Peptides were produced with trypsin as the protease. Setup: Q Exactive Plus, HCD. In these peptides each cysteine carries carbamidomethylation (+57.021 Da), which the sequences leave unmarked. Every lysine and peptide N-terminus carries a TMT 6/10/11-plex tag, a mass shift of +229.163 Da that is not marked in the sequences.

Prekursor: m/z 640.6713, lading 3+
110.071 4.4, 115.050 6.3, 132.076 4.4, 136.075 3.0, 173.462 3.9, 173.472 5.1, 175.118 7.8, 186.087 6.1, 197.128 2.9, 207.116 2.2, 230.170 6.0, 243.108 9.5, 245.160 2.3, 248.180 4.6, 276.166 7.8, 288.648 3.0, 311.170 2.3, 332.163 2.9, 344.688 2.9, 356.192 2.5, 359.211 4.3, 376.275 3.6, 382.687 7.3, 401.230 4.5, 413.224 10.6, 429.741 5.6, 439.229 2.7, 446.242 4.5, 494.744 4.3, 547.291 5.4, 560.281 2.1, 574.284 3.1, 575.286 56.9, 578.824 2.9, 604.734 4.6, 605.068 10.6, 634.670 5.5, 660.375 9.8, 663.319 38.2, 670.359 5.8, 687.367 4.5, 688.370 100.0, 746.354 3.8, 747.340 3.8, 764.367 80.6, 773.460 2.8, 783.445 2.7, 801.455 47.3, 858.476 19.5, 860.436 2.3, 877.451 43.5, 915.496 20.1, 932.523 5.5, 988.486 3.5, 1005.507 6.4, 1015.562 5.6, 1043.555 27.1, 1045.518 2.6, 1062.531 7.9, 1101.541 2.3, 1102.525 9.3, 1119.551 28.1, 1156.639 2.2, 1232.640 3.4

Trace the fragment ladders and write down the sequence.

Precursor (3+) at m/z 640.6713: neutral mass 1918.992 Da.

y ladder (C-terminus first), start = water + proton (19.018):
y1 175.118: +156.100 = R
y2 276.166: +101.048 = T
y3 413.224: +137.058 = H
y5 663.319: +250.095 = a mass that would fit S + Y
y6 764.367: +101.048 = T
y7 877.451: +113.084 = L/I
y8 1005.507: +128.056 = Q
y9 1062.531: +57.024 = G
y10 1119.551: +57.020 = G
y11 1232.640: +113.089 = L/I
Gap from the last y ion to MH+: 687.36 = a gap (residues unknown)

b series read N-terminus first; origin at a proton (1.007):
b1 359.211: +358.204 = E with the terminal +229.16
b2 446.242: +87.031 = S
b3 575.286: +129.044 = E
b4 688.370: +113.084 = L/I
b5 801.455: +113.085 = L/I
b6 858.476: +57.021 = G
b7 915.496: +57.020 = G
b8 1043.555: +128.059 = Q
b9 1156.639: +113.084 = L/I

Partial sequence: ESELLGGQLT[250.095 Da]HTR. L stands for leucine or isoleucine, which have the same mass.

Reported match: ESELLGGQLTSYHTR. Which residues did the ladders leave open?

- SY: calculated 250.095, observed 250.095
Total: 1918.995 Da calculated, 1918.992 Da from the precursor.

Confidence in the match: 99%
Annotated peaks: 175.118 y1, 276.166 y2, 413.224 y3, 207.116 y3^2, 288.648 y4^2, 663.319 y5, 332.163 y5^2, 764.367 y6, 382.687 y6^2, 877.451 y7, 439.229 y7^2, 1005.507 y8, 1062.531 y9, 1119.551 y10, 560.281 y10^2, 1232.640 y11, 359.211 b1, 446.242 b2, 575.286 b3, 688.370 b4, 801.455 b5, 858.476 b6, 915.496 b7, 1043.555 b8, 1156.639 b9, 746.354 y6-H2O, 747.340 y6-NH3, 988.486 y8-NH3, 494.744 y8-NH3^2, 1101.541 y10-H2O, 1102.525 y10-NH3, 670.359 b4-H2O, 783.445 b5-H2O, 547.291 a3, 660.375 a4, 773.460 a5, 1015.562 a8, 634.670 precursor-H2O^3, 115.050 internal GG, 186.087 internal GQ, 243.108 internal GGQ, 356.192 internal LGGQ, 110.071 imm(H), 136.075 imm(Y), 230.170 tag ion